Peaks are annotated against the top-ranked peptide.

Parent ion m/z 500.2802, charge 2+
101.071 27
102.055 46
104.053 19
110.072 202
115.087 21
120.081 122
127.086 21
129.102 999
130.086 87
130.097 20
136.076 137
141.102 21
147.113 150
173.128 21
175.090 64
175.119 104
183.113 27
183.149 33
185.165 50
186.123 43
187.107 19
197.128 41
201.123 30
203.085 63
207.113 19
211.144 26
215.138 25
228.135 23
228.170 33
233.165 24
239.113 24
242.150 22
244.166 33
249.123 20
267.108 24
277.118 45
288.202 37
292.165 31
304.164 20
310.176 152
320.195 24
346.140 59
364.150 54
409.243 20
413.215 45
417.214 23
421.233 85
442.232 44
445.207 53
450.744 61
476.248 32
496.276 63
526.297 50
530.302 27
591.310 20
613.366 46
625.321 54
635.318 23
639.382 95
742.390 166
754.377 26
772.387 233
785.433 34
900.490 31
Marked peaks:
147.113 y1
310.176 y2
409.243 y3
496.276 y4
625.321 y5
772.387 y6
900.490 y7
450.744 y7(2+)
228.170 b2
591.310 b5
129.102 y1-H2O
130.086 y1-NH3
292.165 y2-H2O
754.377 y6-H2O
442.232 y7-NH3(2+)
211.144 b2-NH3
346.140 int. FES-H2O
364.150 int. FES
102.055 immonium E
120.081 immonium F
136.076 immonium Y
Leading candidate: VKFESVYK - 99%
Modified residues: none; Elemental formula: C48H74N10O13; Calculated mass: 998.5437 Da; Precursor error: +2.2 ppm; Intensity explained: 57%; Bonds covered: 7 of 7; Protein match: 60S ribosomal protein L27 (RpL27, Q9VBN5); Location: 115-122

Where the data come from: organism=Drosophila melanogaster. Digestion of the proteins employed trypsin. Acquired on Q Exactive with HCD.